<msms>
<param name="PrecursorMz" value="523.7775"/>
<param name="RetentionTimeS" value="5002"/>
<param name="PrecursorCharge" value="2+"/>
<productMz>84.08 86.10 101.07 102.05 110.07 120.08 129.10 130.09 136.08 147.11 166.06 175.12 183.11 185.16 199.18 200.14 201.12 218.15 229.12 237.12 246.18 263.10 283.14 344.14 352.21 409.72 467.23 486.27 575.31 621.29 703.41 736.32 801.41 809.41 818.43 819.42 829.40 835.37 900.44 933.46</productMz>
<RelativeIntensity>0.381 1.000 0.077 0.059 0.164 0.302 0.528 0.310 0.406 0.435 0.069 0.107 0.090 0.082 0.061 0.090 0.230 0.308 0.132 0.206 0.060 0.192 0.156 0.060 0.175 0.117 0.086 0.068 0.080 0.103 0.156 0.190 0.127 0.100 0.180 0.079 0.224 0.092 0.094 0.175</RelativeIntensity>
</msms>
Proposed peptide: LDDLRSEAK
Est. probability: 0.99
Alternative assignments: none in contention
PTMs: none | Monoisotopic mass: 1045.5404 Da | Precursor mass error: +0.1 ppm | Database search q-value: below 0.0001
Peaks accounted for: 84.08 immonium K-NH3, 86.10 immonium L/I, 102.05 immonium E, 129.10 y(1)-H2O, 130.09 y(1)-NH3, 147.11 y(1), 200.14 y(2)-H2O, 201.12 a(2), 218.15 y(2), 229.12 b(2), 344.14 b(3), 352.21 y(6)++, 409.72 y(7)++, 467.23 y(8)++, 486.27 LRSE internal, 703.41 y(6), 801.41 y(7)-NH3, 818.43 y(7), 829.40 b(7), 900.44 b(8), 933.46 y(8)

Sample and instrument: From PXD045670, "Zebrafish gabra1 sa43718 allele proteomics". The sample was prepared from Danio rerio. Recorded for this sample: material: whole brain homogenate. Enzyme: trypsin. The peptides were measured on Q Exactive.